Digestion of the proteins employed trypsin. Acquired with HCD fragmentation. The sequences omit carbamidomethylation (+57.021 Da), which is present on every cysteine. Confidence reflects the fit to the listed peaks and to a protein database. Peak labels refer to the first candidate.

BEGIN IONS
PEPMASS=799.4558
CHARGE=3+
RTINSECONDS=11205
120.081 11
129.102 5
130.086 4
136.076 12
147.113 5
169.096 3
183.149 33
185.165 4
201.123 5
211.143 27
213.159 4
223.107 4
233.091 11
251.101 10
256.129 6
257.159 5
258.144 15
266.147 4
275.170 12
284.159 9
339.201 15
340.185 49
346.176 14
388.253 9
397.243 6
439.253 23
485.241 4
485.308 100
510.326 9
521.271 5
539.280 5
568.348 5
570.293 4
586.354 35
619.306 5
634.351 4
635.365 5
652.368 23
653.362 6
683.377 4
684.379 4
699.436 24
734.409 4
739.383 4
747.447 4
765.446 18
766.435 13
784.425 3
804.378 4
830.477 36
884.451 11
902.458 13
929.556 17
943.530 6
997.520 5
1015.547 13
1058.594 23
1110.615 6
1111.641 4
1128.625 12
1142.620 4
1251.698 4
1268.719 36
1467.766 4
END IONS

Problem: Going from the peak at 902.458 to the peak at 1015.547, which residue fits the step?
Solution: With a residue mass of 113.084, leucine or isoleucine (L/I) matches the gap of 113.089.

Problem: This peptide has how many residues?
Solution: Residue count: 22.

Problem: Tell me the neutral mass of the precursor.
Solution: Subtract 1.00728 from the m/z and multiply the result by 3: 2395.346 Da.

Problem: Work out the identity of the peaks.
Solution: y1-H2O at 129.102; y1-NH3 at 130.086; imm(Y) at 136.076; y1 at 147.113; internal PA at 169.096; internal LP-CO at 183.149; internal VI-CO at 185.165; internal SL at 201.123; internal LP at 211.143; internal VI at 213.159; a2 at 223.107; b2-H2O at 233.091; b2 at 251.101; internal PAS at 256.129; y2-H2O at 257.159; y2-NH3 at 258.144; internal PSV-H2O at 266.147; y2 at 275.170; internal PSV at 284.159; internal PLQ at 339.201; internal PIQ[Deamidated] at 340.185; b3-H2O at 346.176; y3 at 388.253; internal PSVI at 397.243; internal PIQ[Deamidated]V at 439.253; y4 at 485.308; internal PSVIL at 510.326; internal PASPSV at 539.280; y5-H2O at 568.348; internal PIQ[Deamidated]VM at 570.293; y5 at 586.354; b6 at 619.306; internal PIQ[Deamidated]VML at 683.377; y6 at 699.436; y7 at 830.477; b9-H2O at 884.451; b9 at 902.458; b10 at 1015.547; y9 at 1058.594; b11-H2O at 1110.615; b11 at 1128.625; y11-NH3 at 1251.698; y11 at 1268.719

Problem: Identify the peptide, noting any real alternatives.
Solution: YSLPASPSVILPIQ[Deamidated]VMLTPLQK (prob. 99%)